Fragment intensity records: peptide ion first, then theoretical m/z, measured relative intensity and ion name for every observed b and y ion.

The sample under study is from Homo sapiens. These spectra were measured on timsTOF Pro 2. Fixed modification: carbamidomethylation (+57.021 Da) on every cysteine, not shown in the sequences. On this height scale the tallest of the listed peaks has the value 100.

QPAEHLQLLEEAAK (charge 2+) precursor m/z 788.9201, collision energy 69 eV
218.150 63 y2
226.119 50 b2
289.187 53 y3
297.156 35 b3
418.230 40 y4
426.198 22 b4
547.272 43 y5
563.257 41 b5
660.356 71 y6
676.341 68 b6
773.440 23 y7
804.400 29 b7
901.499 31 y8
917.484 40 b8
1014.583 100 y9
1030.568 31 b9
1151.642 26 y10
1159.611 19 b10
1280.684 38 y11
1351.722 8 y12
1448.774 31 y13

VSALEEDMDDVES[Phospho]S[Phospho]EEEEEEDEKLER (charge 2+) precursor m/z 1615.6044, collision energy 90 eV
304.162 90 y2
417.246 71 y3
500.271 59 b5
545.341 71 y4
629.314 97 b6
674.383 100 y5
744.341 49 b7
789.410 82 y6
918.453 62 y7
1047.495 78 y8
1105.435 16 b10
1176.538 84 y9
1204.504 75 b11
1305.580 48 y10
1434.623 79 y11
1730.664 32 y13

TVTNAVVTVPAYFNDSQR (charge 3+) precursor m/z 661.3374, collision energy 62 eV
201.123 20 b2
302.171 35 b3
303.178 25 y2
390.210 67 y3
416.214 36 b4
487.251 33 b5
505.237 51 y4
586.320 12 b6
619.279 42 y5
685.388 37 b7
766.348 23 y6
929.411 48 y7
1000.448 21 y8
1097.501 100 y9
1196.569 27 y10
1297.617 25 y11
1396.686 13 y12

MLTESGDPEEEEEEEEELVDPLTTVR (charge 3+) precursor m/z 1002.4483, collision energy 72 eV
175.119 7 y1
245.132 13 b2
274.187 8 y2
343.713 13 y6(2+)
346.180 10 b3
375.235 11 y3
401.227 13 y7(2+)
475.222 9 b4
476.283 19 y4
562.254 12 b5
589.367 15 y5
619.276 6 b6
636.346 12 y11(2+)
686.420 100 y6
734.303 30 b7
801.446 56 y7
831.355 4 b8
900.515 36 y8
960.398 5 b9
1013.599 22 y9
1089.440 8 b10
1136.521 4 y19(2+)
1142.642 9 y10
1218.483 9 b11
1266.061 7 y22(2+)
1271.684 7 y11
1347.526 7 b12
1381.107 5 y24(2+)
1400.727 8 y12
1476.568 12 b13
1529.769 6 y13
1605.611 4 b14
1734.653 9 b15
1787.854 5 y15
1863.696 18 b16
1992.739 9 b17

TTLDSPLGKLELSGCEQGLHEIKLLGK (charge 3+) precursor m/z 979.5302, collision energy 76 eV
203.103 42 b2
317.218 47 y3
430.302 67 y4
431.214 42 b4
518.246 49 b5
525.837 51 y9(2+)
554.348 63 y10(2+)
558.397 100 y5
671.481 50 y6
678.374 42 b13(2+)
800.524 52 y7
913.499 26 b9
937.583 78 y8
956.004 60 y17(2+)
1012.546 34 y18(2+)
1026.583 33 b10
1050.667 28 y9
1076.593 44 y19(2+)
1107.688 9 y10
1155.626 19 b11
1190.097 50 b22(2+)
1210.172 34 y22(2+)
1235.747 16 y11
1253.688 41 y23(2+)
1268.710 40 b12
1311.202 55 y24(2+)
1367.228 61 b25(2+)
1367.744 51 y25(2+)
1412.763 41 b14
1581.842 8 y14
1668.874 43 y15
1911.000 40 y17

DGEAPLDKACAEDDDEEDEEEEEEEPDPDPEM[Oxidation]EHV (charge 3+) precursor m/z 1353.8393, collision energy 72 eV
302.098 59 b3
373.135 61 b4
384.188 46 y3
698.299 50 b7
757.319 100 y6
1084.425 39 y9
1546.060 46 b27(2+)

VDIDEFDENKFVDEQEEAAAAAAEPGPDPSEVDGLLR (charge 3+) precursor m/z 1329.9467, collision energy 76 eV
288.203 48 y2
328.187 44 b3
443.214 34 b4
458.309 100 y4
493.269 70 y9(2+)
572.256 21 b5
573.336 39 y5
599.309 27 y11(2+)
603.270 60 b10(2+)
672.404 55 y6
676.346 47 y13(2+)
719.325 39 b6
740.868 40 y14(2+)
801.446 46 y7
834.352 25 b7
847.423 50 y17(2+)
888.479 18 y8
963.394 40 b8
985.531 53 y9
1076.963 19 b18(2+)
1077.437 50 b9
1083.021 72 y22(2+)
1100.558 27 y10
1112.482 40 b19(2+)
1148.000 59 b20(2+)
1183.519 8 b21(2+)
1197.611 28 y11
1219.037 33 b22(2+)
1254.556 44 b23(2+)
1319.077 56 b24(2+)
1351.685 89 y13
1352.600 42 b11
1367.604 30 b25(2+)
1451.669 27 b12
1480.728 7 y14
1551.765 18 y15
1566.696 31 b13
1622.802 25 y16
1693.839 31 y17
1695.738 8 b14
1764.876 36 y18
1823.797 14 b15
1835.913 34 y19

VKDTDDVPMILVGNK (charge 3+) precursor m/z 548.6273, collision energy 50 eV
228.171 53 b2
261.156 27 y2
318.177 100 y3
343.198 24 b3
417.246 88 y4
444.245 25 b4
530.330 99 y5
559.272 38 b5
643.414 31 y6
674.299 63 b6
773.368 26 b7
774.454 41 y7
870.420 16 b8
871.507 48 y8
1114.545 20 b10

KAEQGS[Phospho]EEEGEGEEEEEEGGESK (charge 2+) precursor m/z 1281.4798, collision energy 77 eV
234.145 82 y2
329.182 73 b3
363.187 68 y3
420.209 76 y4
457.241 22 b4
477.230 100 y5
514.262 47 b5
606.273 66 y6
681.260 57 b6
735.316 37 y7
810.303 47 b7
864.358 30 y8
939.346 47 b8
993.401 50 y9
1068.388 32 b9
1122.443 61 y10
1125.410 38 b10
1254.452 70 b11
1308.507 70 y12
1494.571 31 y14
1623.614 10 y15
1698.601 24 b15
1881.699 37 y17

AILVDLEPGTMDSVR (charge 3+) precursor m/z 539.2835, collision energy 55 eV
185.128 44 b2
274.187 33 y2
298.213 39 b3
361.219 100 y3
431.708 48 y8(2+)
476.246 52 y4
512.308 25 b5
607.287 28 y5
708.334 70 y6
765.356 75 y7
862.409 48 y8
991.451 25 y9
1104.535 44 y10
1219.562 14 y11
1318.631 28 y12

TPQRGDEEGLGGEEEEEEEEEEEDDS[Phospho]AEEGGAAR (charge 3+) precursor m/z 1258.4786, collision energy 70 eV
246.156 64 y2
317.193 22 y3
327.166 29 b3
374.215 56 y4
431.236 76 y5
483.267 16 b4
485.715 84 b9(2+)
540.289 17 b5
560.279 46 y6
655.316 60 b6
663.800 78 b13(2+)
689.321 81 y7
728.321 61 b14(2+)
760.358 54 y8
784.358 58 b7
792.842 59 b15(2+)
857.364 64 b16(2+)
901.815 42 y16(2+)
913.401 47 b8
921.885 42 b17(2+)
927.357 17 y9
966.337 47 y17(2+)
970.422 49 b9
986.406 45 b18(2+)
1030.858 83 y18(2+)
1042.384 61 y10
1083.506 31 b10
1115.449 100 b20(2+)
1140.528 28 b11
1157.411 44 y11
1179.970 28 b21(2+)
1286.453 22 y12
1326.592 52 b13
1345.965 48 y24(2+)
1366.526 22 b24(2+)
1402.507 9 y25(2+)
1415.496 20 y13
1424.040 41 b25(2+)
1431.017 47 y26(2+)
1455.635 38 b14
1544.538 56 y14
1560.060 9 y28(2+)
1672.100 33 b29(2+)
1673.581 33 y15
1700.611 51 b30(2+)
1713.720 25 b16
1800.158 47 b33(2+)
1802.624 17 y16
1842.762 9 b17

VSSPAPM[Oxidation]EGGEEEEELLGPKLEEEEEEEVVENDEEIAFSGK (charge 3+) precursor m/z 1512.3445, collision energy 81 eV
204.134 52 y2
291.166 50 y3
438.235 100 y4
509.272 51 y5
539.282 40 b6
751.398 28 y7
815.360 20 b8
880.441 26 y8
912.413 23 y16(2+)
995.468 25 y9
1238.554 8 y11
1337.622 44 y12
1339.614 48 y23(2+)
1481.209 19 y26(2+)
1485.650 14 b27(2+)
1687.700 9 b16
1800.784 7 b17

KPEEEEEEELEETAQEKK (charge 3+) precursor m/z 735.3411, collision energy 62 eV
226.155 36 b2
275.208 27 y2
355.198 22 b3
404.250 24 y3
417.222 30 y7(2+)
436.188 37 b7(2+)
481.743 28 y8(2+)
484.240 40 b4
500.709 43 b8(2+)
532.309 22 y4
538.285 23 y9(2+)
565.230 23 b9(2+)
602.806 29 y10(2+)
603.346 25 y5
613.283 47 b5
621.772 24 b10(2+)
686.294 31 b11(2+)
704.394 49 y6
742.325 28 b6
833.436 28 y7
871.368 100 b7
925.413 28 y15(2+)
962.479 83 y8
965.408 17 b16(2+)
1000.411 28 b8
1029.455 26 b17(2+)
1038.461 24 y17(2+)
1075.563 18 y9
1129.453 58 b9
1204.606 10 y10
1242.537 9 b10
1333.648 5 y11
1371.580 15 b11
1500.622 20 b12
1591.733 9 y13
1849.818 9 y15